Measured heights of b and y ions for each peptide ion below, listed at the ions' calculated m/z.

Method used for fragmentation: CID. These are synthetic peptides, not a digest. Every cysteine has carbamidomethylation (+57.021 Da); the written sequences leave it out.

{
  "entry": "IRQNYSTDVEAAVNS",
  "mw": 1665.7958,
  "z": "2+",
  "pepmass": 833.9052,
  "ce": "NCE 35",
  "peak_list": [[270.192, 1, "b(2)"], [319.161, 6, "y(3)"], [390.198, 6, "y(4)"], [398.251, 1, "b(3)"], [432.222, 2, "b(7)(2+)"], [461.235, 6, "y(5)"], [489.736, 1, "b(8)(2+)"], [512.294, 6, "b(4)"], [539.270, 2, "b(9)(2+)"], [590.278, 9, "y(6)"], [603.791, 10, "b(10)(2+)"], [639.310, 21, "b(11)(2+)"], [675.357, 100, "b(5)"], [689.346, 5, "y(7)"], [724.362, 93, "b(13)(2+)"], [762.389, 8, "b(6)"], [777.363, 18, "y(14)(2+)"], [781.384, 55, "b(14)(2+)"], [804.373, 2, "y(8)"], [863.437, 6, "b(7)"], [905.421, 1, "y(9)"], [978.464, 9, "b(8)"], [992.453, 6, "y(10)"], [1077.532, 33, "b(9)"], [1155.516, 2, "y(11)"], [1206.575, 31, "b(10)"], [1277.612, 24, "b(11)"], [1348.649, 40, "b(12)"], [1397.618, 2, "y(13)"], [1447.718, 32, "b(13)"]]
}

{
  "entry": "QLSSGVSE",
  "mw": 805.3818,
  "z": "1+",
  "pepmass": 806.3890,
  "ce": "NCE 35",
  "peak_list": [[235.092, 4, "y(2)"], [242.150, 2, "b(2)"], [329.182, 3, "b(3)"], [334.161, 3, "y(3)"], [391.182, 4, "y(4)"], [416.214, 7, "b(4)"], [473.235, 8, "b(5)"], [478.214, 26, "y(5)"], [565.246, 63, "y(6)"], [572.304, 100, "b(6)"], [659.336, 33, "b(7)"], [678.330, 3, "y(7)"]]
}

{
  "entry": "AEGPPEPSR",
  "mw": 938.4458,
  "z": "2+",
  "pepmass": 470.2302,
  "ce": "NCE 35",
  "peak_list": [[201.087, 18, "b(2)"], [258.108, 4, "b(3)"], [293.153, 3, "y(5)(2+)"], [341.680, 52, "y(6)(2+)"], [355.161, 3, "b(4)"], [359.204, 25, "y(3)"], [370.190, 100, "y(7)(2+)"], [434.712, 2, "y(8)(2+)"], [452.214, 5, "b(5)"], [488.246, 3, "y(4)"], [581.257, 16, "b(6)"], [585.299, 26, "y(5)"], [682.352, 7, "y(6)"], [739.373, 55, "y(7)"]]
}

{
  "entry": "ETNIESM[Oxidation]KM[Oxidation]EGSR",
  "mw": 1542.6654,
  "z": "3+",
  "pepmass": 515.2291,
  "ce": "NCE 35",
  "peak_list": [[319.172, 3, "y(3)"], [362.176, 3, "y(6)(2+)"], [435.694, 2, "y(7)(2+)"], [448.215, 4, "y(4)"], [479.210, 25, "y(8)(2+)"], [543.731, 100, "y(9)(2+)"], [595.250, 2, "y(5)"], [600.273, 4, "y(10)(2+)"], [657.295, 4, "y(11)(2+)"]]
}

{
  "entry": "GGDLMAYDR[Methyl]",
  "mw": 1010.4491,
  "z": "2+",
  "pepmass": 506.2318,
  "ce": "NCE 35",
  "peak_list": [[189.135, 3, "y(1)"], [230.077, 7, "b(3)"], [304.162, 13, "y(2)"], [343.161, 28, "b(4)"], [391.697, 2, "y(6)(2+)"], [449.210, 3, "y(7)(2+)"], [467.225, 50, "y(3)"], [474.202, 68, "b(5)"], [538.262, 100, "y(4)"], [545.239, 36, "b(6)"], [669.302, 75, "y(5)"], [708.302, 12, "b(7)"], [782.387, 6, "y(6)"], [823.329, 4, "b(8)"]]
}

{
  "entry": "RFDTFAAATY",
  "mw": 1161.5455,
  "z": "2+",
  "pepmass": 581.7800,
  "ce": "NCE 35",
  "peak_list": [[182.081, 6, "y(1)"], [283.129, 21, "y(2)"], [354.166, 7, "y(3)"], [405.201, 2, "b(7)(2+)"], [425.203, 3, "y(4)"], [440.719, 19, "b(8)(2+)"], [491.243, 100, "b(9)(2+)"], [496.240, 3, "y(5)"], [520.251, 1, "b(4)"], [667.320, 4, "b(5)"], [738.357, 8, "b(6)"], [809.394, 19, "b(7)"], [880.431, 46, "b(8)"], [981.479, 19, "b(9)"]]
}

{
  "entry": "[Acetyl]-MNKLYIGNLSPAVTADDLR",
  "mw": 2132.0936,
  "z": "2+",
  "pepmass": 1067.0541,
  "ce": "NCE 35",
  "peak_list": [[403.230, 9, "y(3)"], [416.196, 7, "b(3)"], [518.257, 6, "y(4)"], [529.280, 18, "b(4)"], [579.312, 3, "y(11)(2+)"], [589.294, 5, "y(5)"], [664.844, 6, "y(13)(2+)"], [672.853, 3, "b(12)(2+)"], [690.342, 28, "y(6)"], [692.344, 20, "b(5)"], [789.410, 9, "y(7)"], [802.918, 2, "y(15)(2+)"], [805.428, 13, "b(6)"], [860.447, 5, "y(8)"], [862.449, 3, "b(7)"], [865.943, 2, "b(16)(2+)"], [923.507, 7, "y(17)(2+)"], [957.500, 85, "y(9)"], [976.492, 3, "b(8)"], [980.529, 8, "y(18)(2+)"], [1044.532, 70, "y(10)"], [1089.576, 6, "b(9)"], [1157.616, 25, "y(11)"], [1176.608, 7, "b(10)"], [1271.659, 20, "y(12)"], [1273.661, 4, "b(11)"], [1328.680, 100, "y(13)"], [1344.698, 1, "b(12)"], [1441.765, 40, "y(14)"], [1443.766, 16, "b(13)"], [1544.814, 1, "b(14)"], [1604.828, 35, "y(15)"], [1717.912, 10, "y(16)"], [1730.878, 4, "b(16)"], [1845.905, 10, "b(17)"], [1960.050, 2, "y(18)"]]
}

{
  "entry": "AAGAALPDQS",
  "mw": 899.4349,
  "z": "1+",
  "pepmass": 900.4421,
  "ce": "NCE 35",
  "peak_list": [[342.177, 3, "b(5)"], [349.135, 2, "y(3)"], [446.188, 100, "y(4)"], [455.261, 26, "b(6)"], [552.314, 3, "b(7)"], [559.272, 21, "y(5)"], [630.309, 7, "y(6)"], [667.341, 7, "b(8)"], [701.346, 2, "y(7)"], [758.368, 13, "y(8)"], [795.400, 57, "b(9)"], [829.405, 1, "y(9)"]]
}

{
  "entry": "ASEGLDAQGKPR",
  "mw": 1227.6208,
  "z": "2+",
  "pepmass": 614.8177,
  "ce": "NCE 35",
  "peak_list": [[175.119, 4, "y(1)"], [272.172, 74, "y(2)"], [288.119, 1, "b(3)"], [328.696, 6, "y(6)(2+)"], [345.140, 5, "b(4)"], [386.209, 9, "y(7)(2+)"], [400.267, 13, "y(3)"], [442.751, 8, "y(8)(2+)"], [457.288, 61, "y(4)"], [458.225, 22, "b(5)"], [471.262, 88, "y(9)(2+)"], [527.762, 16, "b(11)(2+)"], [535.783, 73, "y(10)(2+)"], [573.251, 24, "b(6)"], [579.299, 42, "y(11)(2+)"], [585.347, 38, "y(5)"], [644.289, 8, "b(7)"], [656.384, 93, "y(6)"], [771.411, 100, "y(7)"], [772.347, 47, "b(8)"], [829.369, 6, "b(9)"], [884.495, 15, "y(8)"], [941.516, 30, "y(9)"], [957.464, 28, "b(10)"], [1054.516, 4, "b(11)"], [1070.559, 9, "y(10)"]]
}